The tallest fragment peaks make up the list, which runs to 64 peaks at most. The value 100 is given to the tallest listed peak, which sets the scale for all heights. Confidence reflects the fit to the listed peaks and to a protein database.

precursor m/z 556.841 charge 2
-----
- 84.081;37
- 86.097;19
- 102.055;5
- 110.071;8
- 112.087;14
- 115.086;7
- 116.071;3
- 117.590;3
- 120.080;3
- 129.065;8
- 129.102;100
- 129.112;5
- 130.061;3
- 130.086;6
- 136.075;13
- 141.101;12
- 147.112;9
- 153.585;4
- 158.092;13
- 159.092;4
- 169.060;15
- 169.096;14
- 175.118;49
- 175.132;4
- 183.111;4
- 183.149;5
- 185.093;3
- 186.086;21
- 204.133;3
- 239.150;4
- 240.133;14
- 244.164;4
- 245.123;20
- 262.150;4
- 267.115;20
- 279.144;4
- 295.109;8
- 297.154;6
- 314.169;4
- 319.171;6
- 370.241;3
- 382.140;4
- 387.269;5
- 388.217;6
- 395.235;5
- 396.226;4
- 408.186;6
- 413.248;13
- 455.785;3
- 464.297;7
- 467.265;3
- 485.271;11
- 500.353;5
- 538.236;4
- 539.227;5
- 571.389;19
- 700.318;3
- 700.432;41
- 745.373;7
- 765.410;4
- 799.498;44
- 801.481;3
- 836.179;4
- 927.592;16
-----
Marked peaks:
175.118,y1
387.269,y3
500.353,y4
571.389,y5
700.432,y6
799.498,y7
927.592,y8
464.297,y8++
186.086,b2
413.248,b4
370.241,y3-NH3
455.785,y8-NH3++
169.060,b2-NH3
297.154,b3-NH3
395.235,b4-H2O
396.226,b4-NH3
158.092,a2
314.169,internal-EAI
485.271,internal-QKVE
84.081,Imm-K-NH3
86.097,Imm-L/I
102.055,Imm-E
112.087,Imm-R-NH3
129.112,Imm-R
Best hit: GQKVEAIVLR
Certainty: almost certain
Mods: none | Molecular formula: C49H89N15O14 | Calculated mass: 1111.6713 Da | Source protein: Small ribosomal subunit protein bS1 (rpsA, A0A0K2G782) | Protein positions: 420-429 | Organism: Nitrospira moscoviensis

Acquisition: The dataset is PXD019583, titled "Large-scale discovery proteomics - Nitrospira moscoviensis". The sample analysed here came from Nitrospira moscoviensis. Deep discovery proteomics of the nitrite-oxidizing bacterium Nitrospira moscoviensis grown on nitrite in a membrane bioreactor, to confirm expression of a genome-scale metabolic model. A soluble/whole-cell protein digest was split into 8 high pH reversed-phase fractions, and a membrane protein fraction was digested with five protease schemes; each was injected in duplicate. Conditions of this sample: run type: fraction series; strain: M-1; genome: NZ_CP011801.1; material: cells; medium: NOB mineral salts medium with nitrite; setting: membrane bioreactor, steady state; extract: soluble protein fraction, high pH reversed-phase fractionated; fraction: high pH fraction 3. Enzymatic digestion was performed using trypsin. The instrument in this experiment was Q Exactive.